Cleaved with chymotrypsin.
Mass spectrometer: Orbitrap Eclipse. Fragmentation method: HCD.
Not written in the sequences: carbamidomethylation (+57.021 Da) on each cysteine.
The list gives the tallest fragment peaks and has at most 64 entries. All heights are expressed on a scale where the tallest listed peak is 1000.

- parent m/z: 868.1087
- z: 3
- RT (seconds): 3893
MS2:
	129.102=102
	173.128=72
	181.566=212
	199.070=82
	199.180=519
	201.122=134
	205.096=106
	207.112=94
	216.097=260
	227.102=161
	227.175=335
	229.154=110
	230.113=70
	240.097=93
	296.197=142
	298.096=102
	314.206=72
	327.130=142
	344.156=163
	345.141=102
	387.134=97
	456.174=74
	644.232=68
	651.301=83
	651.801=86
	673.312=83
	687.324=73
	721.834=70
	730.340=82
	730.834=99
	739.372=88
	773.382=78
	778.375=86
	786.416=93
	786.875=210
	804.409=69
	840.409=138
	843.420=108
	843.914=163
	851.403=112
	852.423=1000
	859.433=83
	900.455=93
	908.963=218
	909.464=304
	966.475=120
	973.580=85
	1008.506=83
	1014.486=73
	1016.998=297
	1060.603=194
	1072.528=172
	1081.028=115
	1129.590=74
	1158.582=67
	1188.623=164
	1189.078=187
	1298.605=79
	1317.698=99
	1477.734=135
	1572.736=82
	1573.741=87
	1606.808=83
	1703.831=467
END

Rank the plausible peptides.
{"LLSQQTDLPECEQSSARQKASLL": 0.99}

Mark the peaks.
173.128: int. LS-28, 199.180: a2, 201.122: int. LS, 216.097: int. SQ, 227.102: int. PE, 227.175: b2, 230.113: int. QT, 296.197: b3-18, 314.206: b3, 327.130: int. QTD-18, 344.156: int. SQQ, 345.141: int. QTD, 387.134: int. PEC, 644.232: int. PECEQ, 739.372: y13^2+, 843.420: y15-18^2+, 843.914: y15-17^2+, 852.423: y15^2+, 900.455: y16-17^2+, 908.963: y16^2+, 909.464: y16^2+ iso1, 966.475: y17^2+, 973.580: y9, 1016.998: y18^2+, 1060.603: y10, 1081.028: y19^2+, 1317.698: y12, 1477.734: y13, 1703.831: y15